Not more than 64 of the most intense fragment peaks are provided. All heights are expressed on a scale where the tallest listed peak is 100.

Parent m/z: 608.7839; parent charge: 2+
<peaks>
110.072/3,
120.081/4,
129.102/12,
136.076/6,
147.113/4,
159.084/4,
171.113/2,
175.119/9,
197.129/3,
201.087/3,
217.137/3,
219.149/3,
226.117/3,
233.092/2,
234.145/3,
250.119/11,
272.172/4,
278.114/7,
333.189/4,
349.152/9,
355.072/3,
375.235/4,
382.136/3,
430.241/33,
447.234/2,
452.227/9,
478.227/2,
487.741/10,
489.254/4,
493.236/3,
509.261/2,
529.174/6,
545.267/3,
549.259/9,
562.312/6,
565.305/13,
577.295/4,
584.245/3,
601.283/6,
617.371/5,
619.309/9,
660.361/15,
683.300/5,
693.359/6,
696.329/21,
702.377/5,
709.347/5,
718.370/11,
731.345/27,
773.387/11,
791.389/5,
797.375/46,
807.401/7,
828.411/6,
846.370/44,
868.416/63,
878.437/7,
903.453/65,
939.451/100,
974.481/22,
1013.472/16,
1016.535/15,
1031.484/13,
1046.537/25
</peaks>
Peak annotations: {"120.081": "immonium F", "136.076": "immonium Y", "175.119": "y(1)", "250.119": "a(2)", "278.114": "b(2)", "333.189": "y(3)", "349.152": "b(3)", "549.259": "y(5)", "696.329": "y(6)", "797.375": "y(7)", "868.416": "y(8)", "939.451": "y(9)"}
Likeliest peptide: NYAATFSEASR (almost certain)
PTMs: none | Elemental formula: C52H77N15O19 | Precursor error: +1.0 ppm | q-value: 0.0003 | Source protein: Uncharacterized protein (PPAR00522_LOCUS17158, A0A7S0YRN9) | Location: 291-301 | Stretches of unproven order: N1-Y2, S7-E8, A9-S10

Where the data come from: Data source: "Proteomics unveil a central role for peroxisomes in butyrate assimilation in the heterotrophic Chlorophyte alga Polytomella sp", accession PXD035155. The sample was sourced from Polytomella sp. SAG 198.80. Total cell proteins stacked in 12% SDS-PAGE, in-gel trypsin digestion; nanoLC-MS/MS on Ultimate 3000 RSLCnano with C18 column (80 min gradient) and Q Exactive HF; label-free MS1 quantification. Experimental condition: strain: SAG 198.80; material: cells; medium: HBP medium with butyrate (1 gC/L); time: exponential growth phase. The enzyme used for digestion was trypsin. Acquired on Q Exactive HF.